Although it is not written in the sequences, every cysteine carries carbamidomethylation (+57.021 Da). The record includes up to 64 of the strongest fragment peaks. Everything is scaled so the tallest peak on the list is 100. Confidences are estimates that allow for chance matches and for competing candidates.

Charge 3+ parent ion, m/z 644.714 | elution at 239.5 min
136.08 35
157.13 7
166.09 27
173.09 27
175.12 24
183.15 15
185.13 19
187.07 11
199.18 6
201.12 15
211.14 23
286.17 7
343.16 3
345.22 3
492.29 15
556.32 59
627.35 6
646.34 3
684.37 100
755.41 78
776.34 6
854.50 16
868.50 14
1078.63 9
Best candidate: TALLIDNLPLLAGAPNGIR
Assignment confidence: 99%
Other possibilities: none close
Elemental formula: C87H150N24O25; Share of listed intensity explained: 77%; Cleavages seen: 10 of 18; Protein: Type I restriction-modification system, S subunit (hsdS, Q88DS7); Species: Pseudomonas putida
Labelled peaks:
y1 175.12
y3 345.22
y5 556.32
y6 627.35
y7 684.37
y8 755.41
y9 868.50
y11 1078.63
b2 173.09
b3 286.17
b8 854.50
int(AL-28) 157.13
int(LP-28) 183.15
int(AL) 185.13
int(LP) 211.14

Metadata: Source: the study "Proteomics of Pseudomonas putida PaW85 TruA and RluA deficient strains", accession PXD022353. The biological material was derived from Pseudomonas putida KT2440. Conditions of this sample: strain: PaW85 (KT2440 isogenic); material: whole cells; genotype: truA deletion; medium: M9 glucose + casamino acids; time: mid-log phase. The digest was prepared with trypsin. Source instrument: LTQ Orbitrap XL.